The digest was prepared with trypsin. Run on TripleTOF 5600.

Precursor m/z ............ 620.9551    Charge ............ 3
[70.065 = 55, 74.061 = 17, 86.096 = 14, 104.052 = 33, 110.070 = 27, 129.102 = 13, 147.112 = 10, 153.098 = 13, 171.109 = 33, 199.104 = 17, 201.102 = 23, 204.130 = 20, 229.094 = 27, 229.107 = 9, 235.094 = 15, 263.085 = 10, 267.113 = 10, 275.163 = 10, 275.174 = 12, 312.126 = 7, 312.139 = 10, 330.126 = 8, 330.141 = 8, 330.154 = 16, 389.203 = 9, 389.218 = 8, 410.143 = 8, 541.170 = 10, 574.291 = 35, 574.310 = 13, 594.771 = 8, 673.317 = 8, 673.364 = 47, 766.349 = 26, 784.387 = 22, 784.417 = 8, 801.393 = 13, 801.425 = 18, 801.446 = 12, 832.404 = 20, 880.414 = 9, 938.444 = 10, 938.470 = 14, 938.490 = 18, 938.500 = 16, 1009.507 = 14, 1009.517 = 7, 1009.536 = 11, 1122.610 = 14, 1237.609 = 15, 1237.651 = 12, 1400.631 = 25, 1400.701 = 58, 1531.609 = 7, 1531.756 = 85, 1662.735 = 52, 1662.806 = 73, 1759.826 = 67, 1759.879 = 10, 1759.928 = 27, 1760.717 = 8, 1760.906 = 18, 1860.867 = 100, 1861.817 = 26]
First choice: TPMMYDIAHQVGQNAGK
Match confidence: very high, 99%
Molecular formula: C79H125N23O25S2 | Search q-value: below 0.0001 | Protein match: diacetyl reductase [(S)-acetoin forming] (Lreu_1449, A5VLH1) | Residues the ladder does not order: G12-Q13
Identified fragments:
[70.065 = 55 "P immonium", 74.061 = 17 "y1 2+", 86.096 = 14 "L/I immonium", 104.052 = 33 "M immonium", 110.070 = 27 "H immonium", 129.102 = 13 "y1-H2O", 147.112 = 10 "y1", 153.098 = 13 "none", 171.109 = 33 "a2", 199.104 = 17 "b2", 201.102 = 23 "none", 204.130 = 20 "y2", 229.094 = 27 "none", 229.107 = 9 "none", 235.094 = 15 "internal-MM-CO", 263.085 = 10 "internal-MM", 267.113 = 10 "none", 275.163 = 10 "none", 275.174 = 12 "y3", 312.126 = 7 "none", 312.139 = 10 "b3-H2O", 330.126 = 8 "none", 330.141 = 8 "none", 330.154 = 16 "b3", 389.203 = 9 "none", 389.218 = 8 "y4", 410.143 = 8 "internal-MYD", 541.170 = 10 "none", 574.291 = 35 "y6", 574.310 = 13 "none", 594.771 = 8 "b10 2+", 673.317 = 8 "none", 673.364 = 47 "y7", 766.349 = 26 "y14 2+", 784.387 = 22 "y8-NH3", 784.417 = 8 "none", 801.393 = 13 "none", 801.425 = 18 "y8", 801.446 = 12 "none", 832.404 = 20 "none", 880.414 = 9 "y16 2+", 938.444 = 10 "none", 938.470 = 14 "none", 938.490 = 18 "y9", 938.500 = 16 "none", 1009.507 = 14 "none", 1009.517 = 7 "y10", 1009.536 = 11 "none", 1122.610 = 14 "y11", 1237.609 = 15 "y12", 1237.651 = 12 "none", 1400.631 = 25 "none", 1400.701 = 58 "y13", 1531.609 = 7 "none", 1531.756 = 85 "y14", 1662.735 = 52 "none", 1662.806 = 73 "y15", 1759.826 = 67 "y16", 1759.879 = 10 "none", 1759.928 = 27 "none", 1760.717 = 8 "none", 1760.906 = 18 "none", 1860.867 = 100 "precursor", 1861.817 = 26 "none"]